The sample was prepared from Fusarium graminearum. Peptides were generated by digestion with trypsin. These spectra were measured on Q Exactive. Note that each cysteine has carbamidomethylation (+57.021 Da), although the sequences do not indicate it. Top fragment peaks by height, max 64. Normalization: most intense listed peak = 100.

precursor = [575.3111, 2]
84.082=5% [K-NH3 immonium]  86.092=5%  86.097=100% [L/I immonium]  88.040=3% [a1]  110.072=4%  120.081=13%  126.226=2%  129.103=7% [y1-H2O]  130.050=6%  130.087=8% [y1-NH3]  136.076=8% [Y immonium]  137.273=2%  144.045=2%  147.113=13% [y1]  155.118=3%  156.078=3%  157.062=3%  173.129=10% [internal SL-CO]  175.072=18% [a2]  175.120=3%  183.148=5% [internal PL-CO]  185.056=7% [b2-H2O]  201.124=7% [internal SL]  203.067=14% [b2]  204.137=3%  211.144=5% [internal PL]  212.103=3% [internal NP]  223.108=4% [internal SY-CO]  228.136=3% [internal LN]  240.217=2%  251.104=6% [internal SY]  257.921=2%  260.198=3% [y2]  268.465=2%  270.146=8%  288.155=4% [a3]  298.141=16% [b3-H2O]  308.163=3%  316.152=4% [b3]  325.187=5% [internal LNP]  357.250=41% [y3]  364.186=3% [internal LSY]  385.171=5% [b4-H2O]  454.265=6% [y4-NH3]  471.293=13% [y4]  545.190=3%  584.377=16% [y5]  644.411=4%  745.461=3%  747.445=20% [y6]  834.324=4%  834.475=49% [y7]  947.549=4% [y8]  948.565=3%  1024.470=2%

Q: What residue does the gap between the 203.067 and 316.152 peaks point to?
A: The separation is 113.085, consistent with leucine or isoleucine (L/I) at residue mass 113.084.

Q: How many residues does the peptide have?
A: 10 residues long.

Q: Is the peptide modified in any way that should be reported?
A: Nope.

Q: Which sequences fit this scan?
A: DSLSYLNPLK
Confidence: secure, 99%

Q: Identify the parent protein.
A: U2 small nuclear ribonucleoprotein A' (FUG_LOCUS337119, A0A4E9DY97, Gibberella zeae), residues 1535 to 1544.

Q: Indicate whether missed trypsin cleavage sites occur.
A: None present.